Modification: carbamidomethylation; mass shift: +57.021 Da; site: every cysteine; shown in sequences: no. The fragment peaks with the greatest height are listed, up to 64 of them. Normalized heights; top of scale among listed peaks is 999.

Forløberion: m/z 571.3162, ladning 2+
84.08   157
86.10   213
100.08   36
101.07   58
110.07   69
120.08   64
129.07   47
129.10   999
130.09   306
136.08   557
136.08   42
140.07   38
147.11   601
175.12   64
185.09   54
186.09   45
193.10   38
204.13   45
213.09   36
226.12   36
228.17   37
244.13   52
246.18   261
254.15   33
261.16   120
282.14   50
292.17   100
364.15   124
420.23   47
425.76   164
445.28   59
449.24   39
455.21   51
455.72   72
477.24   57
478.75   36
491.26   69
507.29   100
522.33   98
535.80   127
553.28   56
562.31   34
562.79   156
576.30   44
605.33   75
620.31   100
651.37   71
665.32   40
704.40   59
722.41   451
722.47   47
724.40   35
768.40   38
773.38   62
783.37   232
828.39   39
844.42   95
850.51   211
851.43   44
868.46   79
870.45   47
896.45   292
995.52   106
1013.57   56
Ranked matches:
  AGYKAEYLVK (prob. 99%)
Chemical formula: C54H84N12O15
Cleavages seen: 9 of 9
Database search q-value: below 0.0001
Organism: Prevotella intermedia
Measured neutral mass: 1140.618 Da
Order taken from the database: none
Peak assignments:
- imm K-NH3, 84.08
- imm L/I, 86.10
- a2, 101.07
- b2, 129.07
- y1-H2O, 129.10
- y1-NH3, 130.09
- imm Y, 136.08
- y1, 147.11
- y2-H2O, 228.17
- y2, 246.18
- int. YK, 292.17
- int. AEY, 364.15
- b4, 420.23
- y7++, 425.76
- int. AEYL, 477.24
- b5, 491.26
- y8++, 507.29
- y4, 522.33
- y9++, 535.80
- prec-H2O++, 562.31
- b6, 620.31
- y5, 651.37
- y6-H2O, 704.40
- y6, 722.41
- b7, 783.37
- y7, 850.51
- a8, 868.46
- b8, 896.45
- b9, 995.52
- y8, 1013.57

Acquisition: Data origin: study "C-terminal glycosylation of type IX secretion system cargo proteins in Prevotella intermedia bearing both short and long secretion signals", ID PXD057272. Species: Prevotella intermedia ATCC 25611 = DSM 20706. Conditions of this sample: strain: ATCC 25611; medium: brain-heart infusion and tryptic soy broth with hemin, vitamin K and cysteine; time: 24 h growth. Proteolytic enzyme: trypsin. Note that the instrument was Orbitrap Fusion Lumos.